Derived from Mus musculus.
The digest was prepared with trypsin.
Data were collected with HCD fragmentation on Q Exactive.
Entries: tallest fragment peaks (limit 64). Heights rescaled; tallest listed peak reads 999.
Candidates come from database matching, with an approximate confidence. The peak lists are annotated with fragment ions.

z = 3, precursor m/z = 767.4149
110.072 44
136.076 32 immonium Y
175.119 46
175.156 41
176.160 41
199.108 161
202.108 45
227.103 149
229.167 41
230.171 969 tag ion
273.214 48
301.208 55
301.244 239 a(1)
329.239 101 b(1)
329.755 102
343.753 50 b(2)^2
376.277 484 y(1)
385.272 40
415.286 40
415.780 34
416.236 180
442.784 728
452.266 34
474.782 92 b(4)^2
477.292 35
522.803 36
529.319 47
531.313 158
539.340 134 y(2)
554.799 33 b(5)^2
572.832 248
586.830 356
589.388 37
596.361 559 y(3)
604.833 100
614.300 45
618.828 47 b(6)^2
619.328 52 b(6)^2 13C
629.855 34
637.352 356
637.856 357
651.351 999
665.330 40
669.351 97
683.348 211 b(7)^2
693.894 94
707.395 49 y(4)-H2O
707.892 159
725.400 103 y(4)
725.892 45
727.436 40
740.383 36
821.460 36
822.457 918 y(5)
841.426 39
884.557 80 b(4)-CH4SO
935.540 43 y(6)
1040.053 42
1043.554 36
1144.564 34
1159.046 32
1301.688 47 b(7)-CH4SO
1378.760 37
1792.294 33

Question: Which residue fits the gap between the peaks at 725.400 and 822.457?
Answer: The peaks are 97.057 apart, matching proline (P) with residue mass 97.053.

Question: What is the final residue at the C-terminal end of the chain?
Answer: K = lysine.

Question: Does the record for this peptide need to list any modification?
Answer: Yes, this peptide carries a TMT 6/10/11-plex tag on the N-terminus, a TMT 6/10/11-plex tag on K2, oxidation on M3, carbamidomethylation on C5 and a TMT 6/10/11-plex tag on K13.

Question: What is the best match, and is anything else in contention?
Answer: [TMT6plex]-VK[TMT6plex]M[Oxidation]DC[Carbamidomethyl]QEIPEGYK[TMT6plex] (confidence 0.99)

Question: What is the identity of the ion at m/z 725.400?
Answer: At m/z 725.400: y(4), corresponding to the last 4 residues (EGYK), charge 1+.

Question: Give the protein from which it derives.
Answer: Filamin-B (Flnb, Q80X90), residues 2427 to 2439.